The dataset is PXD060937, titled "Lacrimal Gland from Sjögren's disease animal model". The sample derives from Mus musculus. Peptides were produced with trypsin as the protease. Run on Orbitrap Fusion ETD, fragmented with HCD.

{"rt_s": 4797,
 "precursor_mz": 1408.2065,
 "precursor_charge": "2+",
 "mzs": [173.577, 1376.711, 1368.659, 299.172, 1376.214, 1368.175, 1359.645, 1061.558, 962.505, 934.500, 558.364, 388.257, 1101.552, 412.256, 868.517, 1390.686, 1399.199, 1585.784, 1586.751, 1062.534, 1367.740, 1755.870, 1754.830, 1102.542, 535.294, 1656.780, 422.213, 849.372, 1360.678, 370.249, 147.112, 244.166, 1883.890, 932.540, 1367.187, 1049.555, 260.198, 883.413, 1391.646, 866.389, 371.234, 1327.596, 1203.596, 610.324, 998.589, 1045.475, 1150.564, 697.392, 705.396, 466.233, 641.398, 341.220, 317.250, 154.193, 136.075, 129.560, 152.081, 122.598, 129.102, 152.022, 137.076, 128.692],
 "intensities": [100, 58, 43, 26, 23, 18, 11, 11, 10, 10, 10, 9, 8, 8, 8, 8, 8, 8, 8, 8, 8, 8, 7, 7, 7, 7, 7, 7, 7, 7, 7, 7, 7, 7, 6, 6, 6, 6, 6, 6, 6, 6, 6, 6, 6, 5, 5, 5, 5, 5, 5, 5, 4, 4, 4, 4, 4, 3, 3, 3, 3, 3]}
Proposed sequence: LGQIVADAGHSFQEMAVEGGIM[+15.9949]GIQIK
How sure: 90%
Mods: oxidation on M22 | Molecular formula: C122H199N33O39S2 | Calculated mass: 2814.4044 Da | Precursor error: -2.1 ppm | Matched intensity: 38% | Bonds covered: 12 of 26 | Organism: Mus musculus | Stretches of unproven order: L1-Q3, V5-D7, A8-H10, F12-V17, G19-I21, G23-I24
Ion assignments: 129.102 y1-H2O, 147.112 y1, 260.198 y2, 299.172 b3, 341.220 internal QIV, 370.249 y3-H2O, 371.234 y3-NH3, 388.257 y3, 412.256 b4, 558.364 y5, 641.398 y6-CH4SO, 697.392 b7, 705.396 y6, 932.540 y9, 962.505 b10, 1049.555 b11, 1061.558 y10, 1376.214 prec-CH4SO^2, 1376.711 prec-CH4SO^2 13C, 1399.199 prec-H2O^2, 1754.830 b17, 1883.890 b18